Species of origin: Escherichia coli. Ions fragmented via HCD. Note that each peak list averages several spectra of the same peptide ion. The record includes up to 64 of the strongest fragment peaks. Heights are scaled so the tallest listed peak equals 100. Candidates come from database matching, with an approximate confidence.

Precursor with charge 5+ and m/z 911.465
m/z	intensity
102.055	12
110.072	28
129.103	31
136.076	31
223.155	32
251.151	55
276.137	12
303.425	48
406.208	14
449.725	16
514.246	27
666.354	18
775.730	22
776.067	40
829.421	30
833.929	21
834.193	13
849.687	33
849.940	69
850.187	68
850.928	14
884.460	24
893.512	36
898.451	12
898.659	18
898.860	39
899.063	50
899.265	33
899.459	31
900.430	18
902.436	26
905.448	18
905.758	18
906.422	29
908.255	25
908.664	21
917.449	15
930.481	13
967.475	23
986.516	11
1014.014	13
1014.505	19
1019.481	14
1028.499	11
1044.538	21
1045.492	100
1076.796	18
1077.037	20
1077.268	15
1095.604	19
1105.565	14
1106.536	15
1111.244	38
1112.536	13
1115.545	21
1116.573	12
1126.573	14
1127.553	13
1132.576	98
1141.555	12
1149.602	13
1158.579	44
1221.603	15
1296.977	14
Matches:
- HLSGGLTYSEIPASIKNM[Oxidation]VVDTHDINDFIM[Oxidation]KPLPNHLFTR, probability 0.90
Mods: oxidation on M18 and oxidation on M30
Theoretical neutral mass: 4552.2883 Da
Backbone bonds with an ion: 8 of 39
Assigned peaks:
| m/z | ion |
|---|---|
| 102.055 | imm(E) |
| 110.072 | imm(H) |
| 136.076 | imm(Y) |
| 223.155 | a2 |
| 251.151 | b2 |
| 406.208 | y3-NH3 |
| 449.725 | b9-H2O++ |
| 514.246 | b10-H2O++ |
| 666.354 | b7 |
| 775.730 | y19+++ |
| 776.067 | y19+++ isotope |
| 829.421 | b8 |
| 884.460 | y7 |
| 898.451 | b9-H2O |
| 898.659 | p-CH4SO^5 |
| 898.860 | p-CH4SO^5 isotope |
| 899.063 | p-CH4SO^5 2nd isotope |
| 899.265 | p-CH4SO^5 3rd isotope |
| 986.516 | y16++ |
| 1045.492 | b10 |
| 1106.536 | b21-NH3++ |
| 1132.576 | y29+++ |
| 1158.579 | b11 |